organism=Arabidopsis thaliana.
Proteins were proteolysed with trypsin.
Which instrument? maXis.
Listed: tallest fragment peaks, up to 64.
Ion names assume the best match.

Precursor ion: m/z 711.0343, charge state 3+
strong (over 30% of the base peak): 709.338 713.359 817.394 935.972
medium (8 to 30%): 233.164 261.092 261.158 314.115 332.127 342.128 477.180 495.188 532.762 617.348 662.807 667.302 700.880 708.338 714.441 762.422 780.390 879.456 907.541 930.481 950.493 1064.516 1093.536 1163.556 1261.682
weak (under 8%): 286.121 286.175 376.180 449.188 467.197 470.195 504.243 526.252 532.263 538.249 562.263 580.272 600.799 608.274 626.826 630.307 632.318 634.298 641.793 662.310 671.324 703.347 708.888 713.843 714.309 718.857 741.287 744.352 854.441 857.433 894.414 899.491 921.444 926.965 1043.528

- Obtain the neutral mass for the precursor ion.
  2130.081 Da, the result of (m/z minus 1.00728) times 3.

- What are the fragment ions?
  b16(2+) (935.972) | a2 (233.164) | y6 (780.390) | y5 (667.302) | y7 (879.456) | b2 (261.158) | y11 (1261.682) | y8 (950.493) | b16-H2O(2+) (926.965) | b11(2+) (626.826) | b9-NH3(2+) (526.252) | y4 (504.243) | y3 (376.180) | internal TIA (286.175) | y15(2+) (854.441)

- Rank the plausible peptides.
  FLYGC(+57.02)TKPTIAVLYQDNK
Probability: 99%

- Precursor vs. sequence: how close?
  The calculated m/z comes out at 711.0346, for an error of -0.4 ppm.

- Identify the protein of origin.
  DNA damage-binding protein 1b (DDB1B, O49552), residues 168 to 185; it is shared, with other genes numbering 3.